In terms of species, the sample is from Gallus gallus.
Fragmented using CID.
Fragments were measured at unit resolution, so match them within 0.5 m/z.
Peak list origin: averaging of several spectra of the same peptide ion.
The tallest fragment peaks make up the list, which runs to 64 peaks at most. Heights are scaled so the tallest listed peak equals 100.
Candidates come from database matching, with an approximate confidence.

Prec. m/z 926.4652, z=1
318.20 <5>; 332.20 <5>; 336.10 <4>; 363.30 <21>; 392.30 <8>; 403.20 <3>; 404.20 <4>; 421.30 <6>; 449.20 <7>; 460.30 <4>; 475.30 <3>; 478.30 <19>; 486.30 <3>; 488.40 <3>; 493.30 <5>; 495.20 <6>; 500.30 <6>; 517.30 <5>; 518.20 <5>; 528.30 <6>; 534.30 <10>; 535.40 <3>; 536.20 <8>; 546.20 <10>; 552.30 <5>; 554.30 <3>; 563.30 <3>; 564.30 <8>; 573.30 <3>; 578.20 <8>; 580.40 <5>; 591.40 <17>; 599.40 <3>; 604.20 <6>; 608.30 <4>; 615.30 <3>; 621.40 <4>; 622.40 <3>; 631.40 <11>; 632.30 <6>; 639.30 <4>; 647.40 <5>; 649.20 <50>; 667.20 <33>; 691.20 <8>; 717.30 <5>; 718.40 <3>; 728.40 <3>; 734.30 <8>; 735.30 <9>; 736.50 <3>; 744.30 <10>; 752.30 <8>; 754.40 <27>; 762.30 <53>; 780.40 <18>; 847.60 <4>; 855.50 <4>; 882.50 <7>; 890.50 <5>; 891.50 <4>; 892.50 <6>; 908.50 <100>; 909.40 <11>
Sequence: ATYLDCIK, 99%
Modifications: none
Formula: C41H67N9O13S
Calculated monoisotopic mass: 925.4579 Da
Explained intensity: 56%
Cleavages seen: 6 of 7
Protein: Ovotransferrin (P02789)
Position in protein: 59-66
Residues the ladder does not order: A1-T2
Marked peaks:
| m/z | ion |
|---|---|
| 908.50 | prec-H2O |
| 762.30 | b7-H2O |
| 649.20 | b6-H2O |
| 667.20 | b6 |
| 754.40 | y6 |
| 363.30 | y3 |
| 478.30 | y4 |
| 780.40 | b7 |
| 591.40 | y5 |
| 546.20 | b5-H2O |
| 752.30 | a7 |